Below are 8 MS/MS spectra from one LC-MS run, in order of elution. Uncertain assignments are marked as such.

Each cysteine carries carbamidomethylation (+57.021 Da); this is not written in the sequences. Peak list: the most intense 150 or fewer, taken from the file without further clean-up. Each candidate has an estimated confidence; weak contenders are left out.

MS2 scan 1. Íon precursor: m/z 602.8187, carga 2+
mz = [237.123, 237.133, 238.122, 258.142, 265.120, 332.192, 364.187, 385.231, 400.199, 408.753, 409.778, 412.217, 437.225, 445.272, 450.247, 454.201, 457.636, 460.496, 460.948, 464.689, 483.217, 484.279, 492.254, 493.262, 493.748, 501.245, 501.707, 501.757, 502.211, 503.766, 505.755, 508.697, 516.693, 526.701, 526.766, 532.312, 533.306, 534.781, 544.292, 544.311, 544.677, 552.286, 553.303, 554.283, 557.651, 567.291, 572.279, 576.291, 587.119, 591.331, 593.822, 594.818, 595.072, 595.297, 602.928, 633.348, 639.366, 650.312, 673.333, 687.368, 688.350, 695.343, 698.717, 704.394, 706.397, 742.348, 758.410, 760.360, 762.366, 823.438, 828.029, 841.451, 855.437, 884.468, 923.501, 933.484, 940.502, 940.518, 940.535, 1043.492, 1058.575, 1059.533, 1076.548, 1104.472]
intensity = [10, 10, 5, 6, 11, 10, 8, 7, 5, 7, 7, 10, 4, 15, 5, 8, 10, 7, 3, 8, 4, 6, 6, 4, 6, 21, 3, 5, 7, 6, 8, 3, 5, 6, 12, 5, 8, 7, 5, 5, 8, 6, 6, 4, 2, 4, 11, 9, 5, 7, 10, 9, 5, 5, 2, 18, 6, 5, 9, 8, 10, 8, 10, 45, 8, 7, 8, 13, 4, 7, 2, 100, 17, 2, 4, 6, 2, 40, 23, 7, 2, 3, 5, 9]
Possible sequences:
* TYVHATSIGQK 0.99
Molecular formula: C53H85N15O17
Fragment ions:
237.123 → a2
237.133 → internal-VH
258.142 → y2-17
265.120 → b2
332.192 → y3
364.187 → b3
400.199 → internal-YVH
412.217 → y8-18^2
437.225 → b8^2
445.272 → y4
501.245 → b4
532.312 → y5
552.286 → y10^2
554.283 → b5-18
572.279 → b5
593.822 → precursor-18^2
633.348 → y6
673.333 → b6
687.368 → y7-17
704.394 → y7
742.348 → b7-18
760.360 → b7
823.438 → y8-18
841.451 → y8
855.437 → b8-18
923.501 → y9-17
940.518 → y9

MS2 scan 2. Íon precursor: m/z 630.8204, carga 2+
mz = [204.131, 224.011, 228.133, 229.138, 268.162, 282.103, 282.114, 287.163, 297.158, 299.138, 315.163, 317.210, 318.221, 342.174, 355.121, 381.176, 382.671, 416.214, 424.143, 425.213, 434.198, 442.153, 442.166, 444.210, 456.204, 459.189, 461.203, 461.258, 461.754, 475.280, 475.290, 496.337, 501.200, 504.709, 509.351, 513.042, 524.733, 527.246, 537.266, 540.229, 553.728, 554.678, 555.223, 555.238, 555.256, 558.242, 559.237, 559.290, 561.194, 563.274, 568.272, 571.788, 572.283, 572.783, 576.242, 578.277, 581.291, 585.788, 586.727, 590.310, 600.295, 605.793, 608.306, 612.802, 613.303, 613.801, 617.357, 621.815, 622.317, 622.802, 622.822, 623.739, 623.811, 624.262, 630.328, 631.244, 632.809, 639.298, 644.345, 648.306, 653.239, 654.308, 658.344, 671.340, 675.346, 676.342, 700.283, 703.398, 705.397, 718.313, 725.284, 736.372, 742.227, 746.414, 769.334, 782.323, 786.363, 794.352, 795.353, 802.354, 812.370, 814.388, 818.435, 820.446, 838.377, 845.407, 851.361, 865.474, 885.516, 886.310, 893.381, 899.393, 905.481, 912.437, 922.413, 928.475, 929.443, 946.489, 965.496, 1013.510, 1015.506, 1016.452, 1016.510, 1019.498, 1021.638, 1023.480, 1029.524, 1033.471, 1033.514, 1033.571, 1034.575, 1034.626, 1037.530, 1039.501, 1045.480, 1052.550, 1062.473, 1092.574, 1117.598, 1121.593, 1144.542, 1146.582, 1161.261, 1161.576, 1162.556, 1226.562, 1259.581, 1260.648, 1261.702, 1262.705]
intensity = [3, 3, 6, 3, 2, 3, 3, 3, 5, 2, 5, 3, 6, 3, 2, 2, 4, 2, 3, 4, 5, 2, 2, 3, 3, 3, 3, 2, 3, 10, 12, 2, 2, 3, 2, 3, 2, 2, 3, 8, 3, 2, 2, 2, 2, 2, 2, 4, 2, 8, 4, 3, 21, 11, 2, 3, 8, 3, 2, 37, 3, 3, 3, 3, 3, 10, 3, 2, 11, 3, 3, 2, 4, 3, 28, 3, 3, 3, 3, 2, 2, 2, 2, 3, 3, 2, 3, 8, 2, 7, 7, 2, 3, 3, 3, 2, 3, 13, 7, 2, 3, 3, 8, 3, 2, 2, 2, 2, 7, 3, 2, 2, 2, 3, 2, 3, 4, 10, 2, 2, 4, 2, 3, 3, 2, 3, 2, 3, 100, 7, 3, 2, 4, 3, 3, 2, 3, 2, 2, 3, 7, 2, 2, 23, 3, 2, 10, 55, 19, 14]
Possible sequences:
* VQSQN(+0.98)LDGTLGK 0.70
* VQSQ(+0.98)NLDGTLGK 0.25
Fragment ions (first sequence):
204.131 → y2
228.133 → b2
297.158 → b3-18
315.163 → b3
425.213 → b4-18
444.210 → internal-SQN(+0.98)L
475.290 → y5
558.242 → b5
572.283 → y11-18^2
572.783 → y11-18^2 isotope
581.291 → y11^2
590.310 → y6
621.815 → precursor-18^2
622.317 → precursor-17^2
622.822 → precursor-17^2 isotope
654.308 → b6-17
671.340 → b6
703.398 → y7
769.334 → b7-17
786.363 → b7
818.435 → y8
928.475 → y9-18
929.443 → y9-17
946.489 → y9
1015.506 → y10-18
1016.510 → y10-18 isotope
1033.514 → y10
1039.501 → b10-18
1144.542 → y11-17
1161.576 → y11
1260.648 → precursor

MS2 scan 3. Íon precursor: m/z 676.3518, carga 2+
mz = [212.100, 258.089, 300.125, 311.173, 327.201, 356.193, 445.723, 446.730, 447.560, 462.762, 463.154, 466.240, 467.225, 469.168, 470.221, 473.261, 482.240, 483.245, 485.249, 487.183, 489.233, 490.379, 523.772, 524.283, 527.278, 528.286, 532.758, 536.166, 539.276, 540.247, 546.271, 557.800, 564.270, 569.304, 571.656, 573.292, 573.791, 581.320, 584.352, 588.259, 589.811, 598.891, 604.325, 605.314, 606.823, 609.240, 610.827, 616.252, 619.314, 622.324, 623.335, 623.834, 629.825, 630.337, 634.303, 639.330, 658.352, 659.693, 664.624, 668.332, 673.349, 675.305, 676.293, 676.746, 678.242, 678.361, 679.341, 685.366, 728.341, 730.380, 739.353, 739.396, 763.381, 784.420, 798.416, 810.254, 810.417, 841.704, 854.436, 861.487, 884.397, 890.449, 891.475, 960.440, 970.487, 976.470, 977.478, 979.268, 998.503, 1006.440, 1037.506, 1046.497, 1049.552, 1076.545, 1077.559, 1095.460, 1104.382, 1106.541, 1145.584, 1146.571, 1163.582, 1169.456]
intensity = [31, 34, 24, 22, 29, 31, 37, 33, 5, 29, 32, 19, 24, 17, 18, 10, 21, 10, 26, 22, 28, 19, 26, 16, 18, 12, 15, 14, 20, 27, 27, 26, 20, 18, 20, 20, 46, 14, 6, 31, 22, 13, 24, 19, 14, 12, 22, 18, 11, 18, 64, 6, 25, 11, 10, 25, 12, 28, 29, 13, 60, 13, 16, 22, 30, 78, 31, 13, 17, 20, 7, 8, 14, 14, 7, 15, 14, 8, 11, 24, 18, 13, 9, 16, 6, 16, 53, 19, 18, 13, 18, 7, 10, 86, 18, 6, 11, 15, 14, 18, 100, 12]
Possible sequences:
* VAHGGTVGPGGSVSLG 0.80
Fragment ions:
212.100 → internal-GPG
311.173 → internal-VGPG
445.723 → b11^2
489.233 → b12^2
573.292 → b14-18^2
604.325 → b7-18
622.324 → b7
629.825 → b15-18^2
673.349 → y8
679.341 → b8
730.380 → y9
890.449 → b11
977.478 → b12
1076.545 → b13
1145.584 → b14-18
1163.582 → b14

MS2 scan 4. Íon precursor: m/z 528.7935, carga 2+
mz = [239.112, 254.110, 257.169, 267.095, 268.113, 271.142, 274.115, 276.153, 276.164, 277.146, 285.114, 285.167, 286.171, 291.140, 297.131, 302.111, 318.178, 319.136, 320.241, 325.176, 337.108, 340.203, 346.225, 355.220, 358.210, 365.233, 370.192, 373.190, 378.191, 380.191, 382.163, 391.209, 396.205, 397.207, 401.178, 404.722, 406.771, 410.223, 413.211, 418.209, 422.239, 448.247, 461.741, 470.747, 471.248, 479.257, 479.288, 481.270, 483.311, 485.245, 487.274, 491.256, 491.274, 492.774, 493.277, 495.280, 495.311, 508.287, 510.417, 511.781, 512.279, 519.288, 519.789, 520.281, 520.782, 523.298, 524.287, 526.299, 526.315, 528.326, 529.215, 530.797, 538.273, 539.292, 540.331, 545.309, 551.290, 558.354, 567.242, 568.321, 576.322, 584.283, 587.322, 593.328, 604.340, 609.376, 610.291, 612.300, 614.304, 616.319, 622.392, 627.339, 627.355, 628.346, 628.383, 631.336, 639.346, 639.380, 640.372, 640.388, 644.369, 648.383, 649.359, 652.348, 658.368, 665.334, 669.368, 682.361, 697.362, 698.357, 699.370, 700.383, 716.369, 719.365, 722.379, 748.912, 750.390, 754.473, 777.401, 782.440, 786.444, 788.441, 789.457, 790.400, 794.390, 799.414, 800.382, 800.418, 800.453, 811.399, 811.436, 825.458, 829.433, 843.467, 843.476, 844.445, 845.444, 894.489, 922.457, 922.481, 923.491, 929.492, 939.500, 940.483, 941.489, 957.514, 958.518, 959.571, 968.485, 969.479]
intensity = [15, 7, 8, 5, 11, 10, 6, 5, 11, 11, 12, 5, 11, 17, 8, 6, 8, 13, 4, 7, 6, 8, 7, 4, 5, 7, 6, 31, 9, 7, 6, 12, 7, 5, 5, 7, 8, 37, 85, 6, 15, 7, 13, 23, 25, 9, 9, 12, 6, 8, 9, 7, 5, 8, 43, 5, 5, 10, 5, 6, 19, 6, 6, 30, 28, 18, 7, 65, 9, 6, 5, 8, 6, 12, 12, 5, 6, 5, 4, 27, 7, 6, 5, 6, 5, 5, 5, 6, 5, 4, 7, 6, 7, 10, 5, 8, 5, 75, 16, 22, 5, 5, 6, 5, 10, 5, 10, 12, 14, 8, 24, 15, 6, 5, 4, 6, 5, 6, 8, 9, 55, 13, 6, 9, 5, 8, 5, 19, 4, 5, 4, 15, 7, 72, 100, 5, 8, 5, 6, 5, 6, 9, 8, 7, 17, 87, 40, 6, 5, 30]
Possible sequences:
* VNGFLLHEK 0.99
Molecular formula: C49H77N13O13
Fragment ions:
254.110 → b3-17
271.142 → b3
276.153 → y2
318.178 → internal-GFL
380.191 → internal-LHE
401.178 → b4-17
413.211 → y3
418.209 → b4
422.239 → y7^2
470.747 → y8-17^2
471.248 → y8-17^2 isotope
479.257 → y8^2
493.277 → internal-LLHE
508.287 → y4-18
520.281 → precursor-17^2
520.782 → precursor-17^2 isotope
526.299 → y4
627.355 → b6-17
639.380 → y5
640.388 → y5 isotope
644.369 → b6
786.444 → y6
825.458 → y7-18
843.476 → y7
939.500 → y8-18
940.483 → y8-17
957.514 → y8
958.518 → y8 isotope

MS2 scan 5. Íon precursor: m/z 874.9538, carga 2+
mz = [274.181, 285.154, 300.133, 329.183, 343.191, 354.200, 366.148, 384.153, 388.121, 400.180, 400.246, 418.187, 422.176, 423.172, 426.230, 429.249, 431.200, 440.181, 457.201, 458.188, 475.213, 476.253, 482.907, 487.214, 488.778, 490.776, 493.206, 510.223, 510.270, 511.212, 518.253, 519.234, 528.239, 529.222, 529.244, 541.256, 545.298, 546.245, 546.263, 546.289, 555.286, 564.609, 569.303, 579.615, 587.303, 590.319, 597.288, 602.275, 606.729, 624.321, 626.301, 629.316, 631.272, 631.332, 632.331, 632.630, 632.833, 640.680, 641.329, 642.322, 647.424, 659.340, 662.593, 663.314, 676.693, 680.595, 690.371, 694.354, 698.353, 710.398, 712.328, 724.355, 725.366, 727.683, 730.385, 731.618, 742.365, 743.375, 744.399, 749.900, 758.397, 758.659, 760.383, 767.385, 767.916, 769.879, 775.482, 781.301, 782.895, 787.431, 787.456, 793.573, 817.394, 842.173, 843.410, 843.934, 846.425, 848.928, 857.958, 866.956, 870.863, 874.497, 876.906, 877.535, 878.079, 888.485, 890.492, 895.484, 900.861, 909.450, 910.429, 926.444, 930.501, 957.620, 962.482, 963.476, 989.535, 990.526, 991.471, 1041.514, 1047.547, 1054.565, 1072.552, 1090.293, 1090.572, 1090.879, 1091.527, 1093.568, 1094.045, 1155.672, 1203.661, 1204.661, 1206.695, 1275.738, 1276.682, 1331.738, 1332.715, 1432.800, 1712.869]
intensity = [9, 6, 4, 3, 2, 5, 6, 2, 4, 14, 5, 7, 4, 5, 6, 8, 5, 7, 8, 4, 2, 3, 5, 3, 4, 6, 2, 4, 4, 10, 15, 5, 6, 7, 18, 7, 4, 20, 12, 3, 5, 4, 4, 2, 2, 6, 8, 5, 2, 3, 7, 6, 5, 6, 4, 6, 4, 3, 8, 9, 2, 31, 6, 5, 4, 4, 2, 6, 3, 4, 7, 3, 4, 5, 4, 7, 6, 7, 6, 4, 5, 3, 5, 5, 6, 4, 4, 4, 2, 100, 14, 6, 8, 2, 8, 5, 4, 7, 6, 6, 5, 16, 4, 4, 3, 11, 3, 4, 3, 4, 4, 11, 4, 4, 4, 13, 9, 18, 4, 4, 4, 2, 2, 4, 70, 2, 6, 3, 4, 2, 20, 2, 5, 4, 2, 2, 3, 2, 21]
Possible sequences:
* NTTTGAITTTPTISDVR 0.90
Molecular formula: C72H125N21O29
Fragment ions:
400.180 → b4-18
418.187 → b4
457.201 → b5-18
458.188 → b5-17
475.213 → b5
476.253 → y4
528.239 → b6-18
529.222 → b6-17
546.245 → b6
641.329 → b7-18
642.322 → b7-17
659.340 → b7
690.371 → y6
742.365 → b8-18
758.397 → y15-18^2
760.383 → b8
787.431 → y7
843.410 → b9-18
888.485 → y8
962.482 → b10
989.535 → y9
1041.514 → b11-18
1072.552 → y10-18
1090.572 → y10
1203.661 → y11
1204.661 → y11 isotope
1331.738 → y13

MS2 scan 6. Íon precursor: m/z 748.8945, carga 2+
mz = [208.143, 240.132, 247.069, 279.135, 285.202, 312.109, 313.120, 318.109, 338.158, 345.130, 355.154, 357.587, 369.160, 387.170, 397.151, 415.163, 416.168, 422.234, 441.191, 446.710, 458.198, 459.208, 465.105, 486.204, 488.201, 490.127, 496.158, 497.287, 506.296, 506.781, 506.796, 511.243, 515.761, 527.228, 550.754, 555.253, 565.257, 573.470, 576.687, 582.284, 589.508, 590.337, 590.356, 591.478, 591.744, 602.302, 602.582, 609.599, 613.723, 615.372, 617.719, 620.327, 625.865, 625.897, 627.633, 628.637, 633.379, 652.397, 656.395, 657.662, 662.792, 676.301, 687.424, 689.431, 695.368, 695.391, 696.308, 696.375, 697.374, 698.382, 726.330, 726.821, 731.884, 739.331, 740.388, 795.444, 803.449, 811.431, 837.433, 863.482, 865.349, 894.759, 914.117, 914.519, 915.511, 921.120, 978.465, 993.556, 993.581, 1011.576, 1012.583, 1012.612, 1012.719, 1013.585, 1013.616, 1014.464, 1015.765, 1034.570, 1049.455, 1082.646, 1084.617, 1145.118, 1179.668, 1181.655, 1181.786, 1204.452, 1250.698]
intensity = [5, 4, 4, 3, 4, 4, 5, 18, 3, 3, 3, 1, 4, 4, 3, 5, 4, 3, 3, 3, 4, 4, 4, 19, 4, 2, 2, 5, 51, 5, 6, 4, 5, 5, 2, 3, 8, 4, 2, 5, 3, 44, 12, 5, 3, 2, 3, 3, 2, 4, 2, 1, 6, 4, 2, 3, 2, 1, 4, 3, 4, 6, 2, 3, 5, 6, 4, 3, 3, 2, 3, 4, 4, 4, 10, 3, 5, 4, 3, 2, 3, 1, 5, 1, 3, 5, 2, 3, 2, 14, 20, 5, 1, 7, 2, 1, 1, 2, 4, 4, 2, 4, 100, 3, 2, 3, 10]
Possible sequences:
* MDAPAPLDANAIVAK 0.65
Fragment ions:
240.132 → internal-APA
247.069 → b2
318.109 → b3
387.170 → a4
397.151 → b4-18
415.163 → b4
486.204 → b5
497.287 → y10-18^2
506.296 → y10^2
506.796 → y10^2 isotope
582.284 → internal-PLDANA
590.337 → y12^2
615.372 → y6
625.865 → y13^2
740.388 → precursor-17^2
914.519 → y9
993.581 → y10-18
1011.576 → y10
1049.455 → b11-18
1179.668 → y12
1250.698 → y13

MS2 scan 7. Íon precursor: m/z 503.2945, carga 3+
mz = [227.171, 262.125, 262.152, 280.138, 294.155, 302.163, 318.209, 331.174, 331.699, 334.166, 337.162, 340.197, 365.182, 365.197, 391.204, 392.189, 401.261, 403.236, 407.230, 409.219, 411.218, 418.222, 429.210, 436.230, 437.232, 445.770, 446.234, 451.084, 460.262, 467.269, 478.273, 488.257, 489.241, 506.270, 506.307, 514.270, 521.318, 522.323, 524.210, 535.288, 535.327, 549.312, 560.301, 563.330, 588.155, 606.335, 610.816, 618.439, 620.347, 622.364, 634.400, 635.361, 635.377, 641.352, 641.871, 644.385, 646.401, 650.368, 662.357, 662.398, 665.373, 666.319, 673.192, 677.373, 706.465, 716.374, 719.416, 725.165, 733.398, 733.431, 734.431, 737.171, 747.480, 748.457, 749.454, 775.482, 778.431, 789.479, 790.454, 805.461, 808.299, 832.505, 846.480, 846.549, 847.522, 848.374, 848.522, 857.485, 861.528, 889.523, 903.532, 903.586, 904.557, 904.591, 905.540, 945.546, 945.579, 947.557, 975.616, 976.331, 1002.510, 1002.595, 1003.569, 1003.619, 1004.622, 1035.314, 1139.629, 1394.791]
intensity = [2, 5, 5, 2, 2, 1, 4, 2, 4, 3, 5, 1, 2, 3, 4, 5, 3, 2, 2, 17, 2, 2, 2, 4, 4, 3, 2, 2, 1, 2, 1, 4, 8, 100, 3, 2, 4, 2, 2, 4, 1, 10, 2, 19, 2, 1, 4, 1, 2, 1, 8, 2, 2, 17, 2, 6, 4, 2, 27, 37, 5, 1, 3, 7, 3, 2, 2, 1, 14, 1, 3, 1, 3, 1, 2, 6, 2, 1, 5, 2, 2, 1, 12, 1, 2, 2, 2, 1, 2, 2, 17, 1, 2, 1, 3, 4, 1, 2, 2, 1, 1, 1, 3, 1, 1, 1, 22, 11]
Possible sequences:
* ILAAHGVIAGVPFSR 0.99
Molecular formula: C70H114N20O17
Fragment ions:
227.171 → b2
262.152 → y2
280.138 → internal-AAH
294.155 → internal-HGV
331.699 → b7^2
337.162 → internal-AAHG
391.204 → y3-18
392.189 → y3-17
409.219 → y3
488.257 → y4-18
489.241 → y4-17
506.270 → y4
506.307 → b5
563.330 → b6
634.400 → a7
641.352 → y13^2
644.385 → b7-18
662.357 → y6
662.398 → b7
716.374 → y7-17
733.398 → y7
747.480 → a8
775.482 → b8
846.480 → y8
903.532 → b10
945.546 → y9
1002.595 → b11
1139.629 → y11
1394.791 → y14

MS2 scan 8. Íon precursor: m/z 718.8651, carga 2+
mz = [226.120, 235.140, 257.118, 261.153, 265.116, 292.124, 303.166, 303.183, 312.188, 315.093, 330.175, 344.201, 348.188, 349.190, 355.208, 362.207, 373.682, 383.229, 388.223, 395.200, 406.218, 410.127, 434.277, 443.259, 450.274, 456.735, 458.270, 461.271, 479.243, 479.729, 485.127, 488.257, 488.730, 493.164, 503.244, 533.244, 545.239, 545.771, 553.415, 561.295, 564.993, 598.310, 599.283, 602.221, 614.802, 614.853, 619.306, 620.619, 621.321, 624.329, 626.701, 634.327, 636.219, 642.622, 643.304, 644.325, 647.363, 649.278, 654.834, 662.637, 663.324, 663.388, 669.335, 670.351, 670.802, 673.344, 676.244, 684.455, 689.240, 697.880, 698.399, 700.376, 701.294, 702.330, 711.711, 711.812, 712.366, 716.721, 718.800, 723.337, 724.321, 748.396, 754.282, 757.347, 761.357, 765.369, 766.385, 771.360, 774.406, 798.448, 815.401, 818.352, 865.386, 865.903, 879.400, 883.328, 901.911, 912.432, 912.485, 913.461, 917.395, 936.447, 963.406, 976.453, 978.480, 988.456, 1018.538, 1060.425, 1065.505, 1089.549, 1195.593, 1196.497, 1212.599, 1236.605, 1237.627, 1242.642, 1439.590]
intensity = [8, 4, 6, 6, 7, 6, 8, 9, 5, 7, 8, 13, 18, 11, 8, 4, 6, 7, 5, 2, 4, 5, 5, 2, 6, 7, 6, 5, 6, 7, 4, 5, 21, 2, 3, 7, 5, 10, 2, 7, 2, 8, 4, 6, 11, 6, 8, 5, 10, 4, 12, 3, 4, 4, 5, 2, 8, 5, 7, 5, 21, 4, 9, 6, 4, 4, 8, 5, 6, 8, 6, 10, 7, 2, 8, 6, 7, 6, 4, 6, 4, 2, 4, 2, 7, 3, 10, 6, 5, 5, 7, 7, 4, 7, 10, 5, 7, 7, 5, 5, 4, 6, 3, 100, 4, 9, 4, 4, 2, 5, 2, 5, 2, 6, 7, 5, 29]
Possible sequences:
* TVFLPDTPFPM(+15.99)R 0.99
Molecular formula: C67H101N15O18S
Fragment ions:
330.175 → b3-18
348.188 → b3
355.208 → y3-64
373.682 → y6-18^2
443.259 → b4-18
461.271 → b4
479.729 → y8-18^2
488.730 → y8^2
663.324 → y5
673.344 → b6
700.376 → y6-64
774.406 → b7
815.401 → y7-64
879.400 → y7
976.453 → y8
1018.538 → b9
1089.549 → y9
1236.605 → y10

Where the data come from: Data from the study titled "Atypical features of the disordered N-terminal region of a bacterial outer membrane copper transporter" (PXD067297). Material from Caulobacter vibrioides NA1000 was analysed. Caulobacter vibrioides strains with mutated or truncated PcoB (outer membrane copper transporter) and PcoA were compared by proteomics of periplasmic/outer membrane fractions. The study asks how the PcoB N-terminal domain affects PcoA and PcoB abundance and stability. Conditions of this sample: strain: NA1000; medium: PYE. Peptides were generated by digestion with trypsin. Acquired on timsTOF Pro.